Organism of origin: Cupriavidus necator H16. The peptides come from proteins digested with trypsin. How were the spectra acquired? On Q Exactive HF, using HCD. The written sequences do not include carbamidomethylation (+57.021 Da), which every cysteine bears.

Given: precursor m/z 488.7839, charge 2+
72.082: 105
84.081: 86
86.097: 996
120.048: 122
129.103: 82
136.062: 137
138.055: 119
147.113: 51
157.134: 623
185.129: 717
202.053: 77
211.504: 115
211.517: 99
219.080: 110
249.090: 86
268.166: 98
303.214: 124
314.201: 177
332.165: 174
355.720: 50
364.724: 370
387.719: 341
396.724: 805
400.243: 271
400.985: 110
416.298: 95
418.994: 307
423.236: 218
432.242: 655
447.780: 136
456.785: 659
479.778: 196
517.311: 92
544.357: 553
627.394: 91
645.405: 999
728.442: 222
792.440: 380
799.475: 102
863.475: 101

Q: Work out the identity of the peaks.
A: 84.081 (immonium K-NH3), 86.097 (immonium L/I), 129.103 (y1-H2O+), 147.113 (y1+), 157.134 (a2+), 185.129 (b2+), 219.080 (AM[Oxidation] internal), 249.090 (M[Oxidation]T internal), 268.166 (b3-CH4SO+), 303.214 (y2+), 314.201 (y6-H2O++), 332.165 (b3+), 364.724 (y7-CH4SO++), 387.719 (y7-H2O++), 396.724 (y7++), 400.243 (y8-CH4SO++), 416.298 (y3+), 423.236 (y8-H2O++), 432.242 (y8++), 456.785 (prec-CH4SO++), 479.778 (prec-H2O++), 544.357 (y5+), 627.394 (y6-H2O+), 645.405 (y6+), 728.442 (y7-CH4SO+), 792.440 (y7+), 799.475 (y8-CH4SO+), 863.475 (y8+)

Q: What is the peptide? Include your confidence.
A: LAM[Oxidation]TGAIRK (confidence 0.99)

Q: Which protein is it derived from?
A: Fructose-bisphosphate aldolase, chromosomal (cbbAC, Q59100), residues 282 to 290; number of other genes with the same peptide: 1.